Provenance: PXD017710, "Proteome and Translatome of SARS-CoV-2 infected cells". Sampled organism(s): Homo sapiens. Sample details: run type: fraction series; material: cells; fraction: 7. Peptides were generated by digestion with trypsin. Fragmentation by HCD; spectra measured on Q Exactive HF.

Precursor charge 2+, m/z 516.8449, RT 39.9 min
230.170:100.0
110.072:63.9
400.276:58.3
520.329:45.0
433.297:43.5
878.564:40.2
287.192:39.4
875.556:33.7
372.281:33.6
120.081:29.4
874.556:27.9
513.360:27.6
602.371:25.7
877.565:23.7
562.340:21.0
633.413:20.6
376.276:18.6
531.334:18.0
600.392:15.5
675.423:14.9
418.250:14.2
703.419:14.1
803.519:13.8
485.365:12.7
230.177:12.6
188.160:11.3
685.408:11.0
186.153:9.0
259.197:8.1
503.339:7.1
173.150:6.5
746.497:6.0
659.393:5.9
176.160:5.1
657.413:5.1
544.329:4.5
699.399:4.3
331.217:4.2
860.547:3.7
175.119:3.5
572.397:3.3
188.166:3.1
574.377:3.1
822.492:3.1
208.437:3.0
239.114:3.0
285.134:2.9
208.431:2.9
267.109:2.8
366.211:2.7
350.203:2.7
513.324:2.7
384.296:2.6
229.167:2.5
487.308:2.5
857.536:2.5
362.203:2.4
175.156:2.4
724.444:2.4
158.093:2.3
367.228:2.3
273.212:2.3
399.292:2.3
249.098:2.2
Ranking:
  [TMT6plex]-GLLVFVR, probability 0.80
Marked peaks: 230.170 is intact tag; 400.276 is b2; 520.329 is y4; 287.192 is b1; 372.281 is a2; 120.081 is immonium F; 513.360 is b3; 633.413 is y5; 485.365 is a3; 259.197 is a1; 746.497 is y6; 175.119 is y1; 158.093 is y1-NH3